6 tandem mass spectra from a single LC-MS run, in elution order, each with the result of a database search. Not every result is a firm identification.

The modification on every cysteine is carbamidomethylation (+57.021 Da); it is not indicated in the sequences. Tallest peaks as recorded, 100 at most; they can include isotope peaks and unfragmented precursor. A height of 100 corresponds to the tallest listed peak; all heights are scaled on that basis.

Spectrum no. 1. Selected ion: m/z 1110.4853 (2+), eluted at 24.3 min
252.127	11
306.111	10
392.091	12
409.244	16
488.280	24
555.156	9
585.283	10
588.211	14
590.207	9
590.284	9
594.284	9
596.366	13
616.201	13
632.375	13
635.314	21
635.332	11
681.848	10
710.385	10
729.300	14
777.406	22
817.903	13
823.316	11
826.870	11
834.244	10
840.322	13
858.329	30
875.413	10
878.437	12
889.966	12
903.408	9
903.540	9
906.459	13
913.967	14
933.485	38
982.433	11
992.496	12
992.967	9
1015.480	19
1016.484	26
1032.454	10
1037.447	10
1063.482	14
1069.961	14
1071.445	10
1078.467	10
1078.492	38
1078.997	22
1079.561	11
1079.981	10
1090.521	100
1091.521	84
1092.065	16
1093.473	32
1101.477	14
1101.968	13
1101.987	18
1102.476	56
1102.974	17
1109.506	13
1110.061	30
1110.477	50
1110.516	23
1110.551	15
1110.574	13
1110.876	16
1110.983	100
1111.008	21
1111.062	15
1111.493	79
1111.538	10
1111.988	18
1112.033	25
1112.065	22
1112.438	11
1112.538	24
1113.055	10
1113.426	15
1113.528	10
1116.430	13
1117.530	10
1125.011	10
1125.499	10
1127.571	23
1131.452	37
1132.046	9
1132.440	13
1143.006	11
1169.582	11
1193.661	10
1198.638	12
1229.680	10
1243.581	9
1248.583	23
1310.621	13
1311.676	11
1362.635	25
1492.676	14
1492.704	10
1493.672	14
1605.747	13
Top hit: ASMM(+31.99)YLENGTPDTAAM(+15.99)ALER (0.70) / ASM(+31.99)MYLENGTPDTAAM(+15.99)ALER (0.15)
The fragments leave the site open.
Marked peaks (first sequence): 1090.521 [y10]; 1091.521 [y10 iso1]; 1110.477 [precursor(2+)]; 858.329 [b7]; 1362.635 [y13]; 488.280 [y4]; 1127.571 [y11-CH4SO]; 1248.583 [y12]; 777.406 [y7]; 635.314 [y5]; 1101.987 [precursor-H2O(2+) iso1]; 1113.426 [b10-NH3]; 729.300 [b6]; 1101.477 [precursor-H2O(2+)]; 588.211 [a5]; 616.201 [b5]; 840.322 [b7-H2O]; 878.437 [y8]; 1112.438 [b10-H2O]; 875.413 [y16-H2O(2+)]

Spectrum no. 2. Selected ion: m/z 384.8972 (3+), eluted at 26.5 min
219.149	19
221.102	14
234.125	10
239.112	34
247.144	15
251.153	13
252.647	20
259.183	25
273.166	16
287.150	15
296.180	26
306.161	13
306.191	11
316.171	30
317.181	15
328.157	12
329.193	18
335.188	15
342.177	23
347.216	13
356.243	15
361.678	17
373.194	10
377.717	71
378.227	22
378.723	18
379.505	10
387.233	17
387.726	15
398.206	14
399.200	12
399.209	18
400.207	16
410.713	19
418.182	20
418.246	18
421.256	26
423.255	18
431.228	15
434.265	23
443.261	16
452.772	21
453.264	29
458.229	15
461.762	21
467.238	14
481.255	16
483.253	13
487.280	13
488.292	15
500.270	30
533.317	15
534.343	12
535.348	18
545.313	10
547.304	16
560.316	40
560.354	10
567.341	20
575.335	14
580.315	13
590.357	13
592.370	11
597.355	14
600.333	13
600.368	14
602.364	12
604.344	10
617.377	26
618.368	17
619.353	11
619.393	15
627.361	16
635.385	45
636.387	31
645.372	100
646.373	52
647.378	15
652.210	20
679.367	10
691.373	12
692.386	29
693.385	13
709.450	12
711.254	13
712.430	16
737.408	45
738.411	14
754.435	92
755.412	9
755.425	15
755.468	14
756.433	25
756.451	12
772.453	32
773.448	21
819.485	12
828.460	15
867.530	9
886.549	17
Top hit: none found

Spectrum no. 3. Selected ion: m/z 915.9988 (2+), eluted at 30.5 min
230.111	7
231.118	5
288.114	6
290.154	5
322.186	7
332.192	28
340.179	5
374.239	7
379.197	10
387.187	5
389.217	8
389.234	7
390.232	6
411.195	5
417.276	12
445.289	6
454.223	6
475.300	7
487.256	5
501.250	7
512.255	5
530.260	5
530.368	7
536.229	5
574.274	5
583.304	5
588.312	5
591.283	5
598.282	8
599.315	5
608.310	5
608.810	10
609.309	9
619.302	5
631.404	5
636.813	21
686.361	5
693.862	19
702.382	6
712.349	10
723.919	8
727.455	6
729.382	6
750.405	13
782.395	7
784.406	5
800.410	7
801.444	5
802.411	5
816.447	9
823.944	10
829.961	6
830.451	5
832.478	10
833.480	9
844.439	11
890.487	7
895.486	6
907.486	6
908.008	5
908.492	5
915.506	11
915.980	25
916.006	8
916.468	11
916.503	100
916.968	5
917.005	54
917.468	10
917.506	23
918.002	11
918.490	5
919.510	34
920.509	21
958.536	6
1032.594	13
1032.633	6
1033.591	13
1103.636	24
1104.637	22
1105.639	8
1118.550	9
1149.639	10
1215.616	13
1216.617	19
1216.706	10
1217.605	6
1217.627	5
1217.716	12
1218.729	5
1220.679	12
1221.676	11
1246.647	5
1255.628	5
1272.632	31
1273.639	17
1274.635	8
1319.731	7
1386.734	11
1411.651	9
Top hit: ALFIIGPTTPTHTGTFR via the M+1 peak (0.50)
Marked peaks: 1272.632 [y12]; 332.192 [b3]; 636.813 [y12(2+)]; 1216.617 [y11 iso1]; 1273.639 [y12 iso1]; 1215.616 [y11]; 608.810 [y11(2+) iso1]; 609.309 [y11(2+) iso2]; 1118.550 [y10]; 1274.635 [y12 iso2]; 322.186 [y2]; 608.310 [y11(2+)]; 599.315 [y11-H2O(2+)]; 1217.627 [y11 iso2]; 1255.628 [y12-NH3]

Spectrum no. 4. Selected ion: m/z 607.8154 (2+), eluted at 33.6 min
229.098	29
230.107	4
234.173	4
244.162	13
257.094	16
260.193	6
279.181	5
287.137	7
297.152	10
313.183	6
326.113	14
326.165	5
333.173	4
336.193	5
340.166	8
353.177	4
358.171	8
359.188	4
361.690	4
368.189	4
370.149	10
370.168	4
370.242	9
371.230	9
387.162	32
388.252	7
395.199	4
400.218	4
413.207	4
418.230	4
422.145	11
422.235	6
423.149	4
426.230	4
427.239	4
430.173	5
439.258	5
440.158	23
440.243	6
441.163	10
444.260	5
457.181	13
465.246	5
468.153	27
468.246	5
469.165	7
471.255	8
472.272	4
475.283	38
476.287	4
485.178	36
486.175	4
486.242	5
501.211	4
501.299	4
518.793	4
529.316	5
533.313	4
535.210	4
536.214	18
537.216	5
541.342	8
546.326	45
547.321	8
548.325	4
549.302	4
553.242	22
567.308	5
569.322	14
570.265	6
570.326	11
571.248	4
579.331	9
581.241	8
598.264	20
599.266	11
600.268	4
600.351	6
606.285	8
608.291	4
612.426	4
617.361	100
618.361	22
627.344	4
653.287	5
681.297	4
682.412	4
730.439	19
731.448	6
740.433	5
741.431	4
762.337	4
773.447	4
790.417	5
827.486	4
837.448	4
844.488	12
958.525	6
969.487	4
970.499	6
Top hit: not identified

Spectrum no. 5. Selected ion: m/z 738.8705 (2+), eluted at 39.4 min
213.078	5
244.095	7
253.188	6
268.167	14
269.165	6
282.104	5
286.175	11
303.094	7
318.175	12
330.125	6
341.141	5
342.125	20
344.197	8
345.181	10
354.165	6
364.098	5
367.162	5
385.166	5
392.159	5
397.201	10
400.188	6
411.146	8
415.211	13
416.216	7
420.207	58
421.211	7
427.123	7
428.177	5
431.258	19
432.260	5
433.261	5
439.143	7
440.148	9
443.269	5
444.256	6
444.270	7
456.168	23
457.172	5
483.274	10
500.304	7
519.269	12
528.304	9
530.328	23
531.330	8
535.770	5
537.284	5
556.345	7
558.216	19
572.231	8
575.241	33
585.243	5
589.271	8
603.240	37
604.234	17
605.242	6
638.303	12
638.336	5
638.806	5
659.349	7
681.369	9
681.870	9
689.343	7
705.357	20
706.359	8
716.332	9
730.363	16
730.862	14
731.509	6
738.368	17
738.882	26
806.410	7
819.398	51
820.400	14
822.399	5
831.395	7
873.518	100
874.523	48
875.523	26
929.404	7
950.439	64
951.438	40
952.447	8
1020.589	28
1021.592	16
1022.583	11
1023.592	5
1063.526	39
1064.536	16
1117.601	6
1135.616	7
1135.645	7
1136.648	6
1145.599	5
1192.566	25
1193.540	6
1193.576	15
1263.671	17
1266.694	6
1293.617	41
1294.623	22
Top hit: DPENFPFVVLGNK via the M+1 peak (0.90)
Calculated mass: 1474.7456 Da
Marked peaks: 873.518 [y8]; 874.523 [y8 iso1]; 603.240 [b5]; 575.241 [a5]; 1020.589 [y9]; 875.523 [y8 iso2]; 456.168 [b4]; 530.328 [y5]; 342.125 [b3]; 431.258 [y4]; 1263.671 [y11]; 1021.592 [y9 iso1]; 318.175 [y3]; 531.330 [y5 iso1]; 344.197 [internal-PFV]; 439.143 [b4-NH3]; 556.345 [internal-PFVVL]; 929.404 [b8-NH3]; 1117.601 [y10-NH3]; 428.177 [a4]; 457.172 [b4 iso1]; 432.260 [y4 iso1]

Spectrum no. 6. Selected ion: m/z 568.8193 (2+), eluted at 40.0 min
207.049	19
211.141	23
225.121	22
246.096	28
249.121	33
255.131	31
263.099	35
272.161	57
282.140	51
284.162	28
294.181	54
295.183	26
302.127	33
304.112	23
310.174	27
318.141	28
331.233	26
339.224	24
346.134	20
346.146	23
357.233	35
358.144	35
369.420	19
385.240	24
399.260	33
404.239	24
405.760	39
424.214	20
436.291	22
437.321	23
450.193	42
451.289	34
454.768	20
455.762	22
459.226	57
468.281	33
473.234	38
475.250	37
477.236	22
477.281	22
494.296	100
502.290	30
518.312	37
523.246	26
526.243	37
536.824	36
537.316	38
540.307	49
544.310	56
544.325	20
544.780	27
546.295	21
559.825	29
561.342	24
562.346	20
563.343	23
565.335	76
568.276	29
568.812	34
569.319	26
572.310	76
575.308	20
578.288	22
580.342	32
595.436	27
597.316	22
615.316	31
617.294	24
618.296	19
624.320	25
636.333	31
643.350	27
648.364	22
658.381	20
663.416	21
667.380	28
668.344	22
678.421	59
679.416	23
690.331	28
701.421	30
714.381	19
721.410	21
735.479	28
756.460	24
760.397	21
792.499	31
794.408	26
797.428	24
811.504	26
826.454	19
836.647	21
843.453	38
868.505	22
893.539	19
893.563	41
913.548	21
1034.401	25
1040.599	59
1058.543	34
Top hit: PM(+15.99)TLLASLFK (0.95)
Calculated mass: 1135.6311 Da
Precursor mass error: -6.2 ppm
Marked peaks: 494.296 [y4]; 572.310 [b5]; 565.335 [y5]; 678.421 [y6]; 459.226 [b4]; 294.181 [y2]; 843.453 [b8]; 536.824 [precursor-CH4SO(2+)]; 559.825 [precursor-H2O(2+)]; 643.350 [b6]; 346.146 [b3]

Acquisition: Biological source: Mus musculus. Recorded for this sample: material: spleen macrophages; health: beta-thalassemia; genotype: Hbbth3/+ (heterozygous beta1/beta2 globin deletion). Cleavage enzyme: trypsin. Which instrument? timsTOF Pro 2.